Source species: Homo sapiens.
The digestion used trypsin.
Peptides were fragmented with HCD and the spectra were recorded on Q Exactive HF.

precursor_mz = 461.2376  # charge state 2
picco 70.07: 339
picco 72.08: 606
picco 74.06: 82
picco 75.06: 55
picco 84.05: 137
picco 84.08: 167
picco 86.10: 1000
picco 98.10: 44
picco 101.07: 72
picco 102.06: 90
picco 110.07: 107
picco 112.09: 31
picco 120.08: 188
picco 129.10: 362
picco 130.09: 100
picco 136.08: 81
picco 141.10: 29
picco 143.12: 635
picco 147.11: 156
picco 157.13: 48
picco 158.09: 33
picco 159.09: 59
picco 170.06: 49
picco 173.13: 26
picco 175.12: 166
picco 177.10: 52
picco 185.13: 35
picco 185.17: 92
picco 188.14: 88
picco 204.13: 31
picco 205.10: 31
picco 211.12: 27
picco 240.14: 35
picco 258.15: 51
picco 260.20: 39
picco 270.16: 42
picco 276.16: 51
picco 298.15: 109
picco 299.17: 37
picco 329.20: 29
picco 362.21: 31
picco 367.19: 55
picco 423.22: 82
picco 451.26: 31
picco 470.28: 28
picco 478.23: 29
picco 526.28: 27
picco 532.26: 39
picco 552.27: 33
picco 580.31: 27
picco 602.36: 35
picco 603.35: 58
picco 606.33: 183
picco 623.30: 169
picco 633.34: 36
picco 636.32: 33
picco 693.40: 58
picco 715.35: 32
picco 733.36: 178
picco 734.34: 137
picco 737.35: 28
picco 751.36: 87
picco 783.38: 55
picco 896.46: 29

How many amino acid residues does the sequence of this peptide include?
Residues: 7.

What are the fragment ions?
y1+ (147.11) | y2+ (276.16) | y3+ (423.22) | y4+ (552.27) | y5+ (623.30) | y6+ (751.36) | b2+ (299.17) | y1-H2O+ (129.10) | y1-NH3+ (130.09) | y2-H2O+ (258.15) | y6-H2O+ (733.36) | y6-NH3+ (734.34) | a1+ (143.12) | imm(E-H2O) (84.05) | imm(K-NH3) (84.08) | imm(L/I) (86.10) | imm(Q) (101.07) | imm(E) (102.06) | imm(F) (120.08)

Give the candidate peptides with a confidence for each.
[Carbamidomethyl]-IQAEFEK
Confidence: strong
Runners-up: none

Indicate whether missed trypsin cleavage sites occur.
No.

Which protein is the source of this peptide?
Splicing factor 3A subunit 3 (SF3A3, Q12874), residues 213 to 219.

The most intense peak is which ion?
m/z 86.10 is imm(L/I): the immonium ion of leucine or isoleucine.

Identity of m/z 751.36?
m/z 751.36 is identified as y6+, representing the last 6 residues (QAEFEK), charge 1+.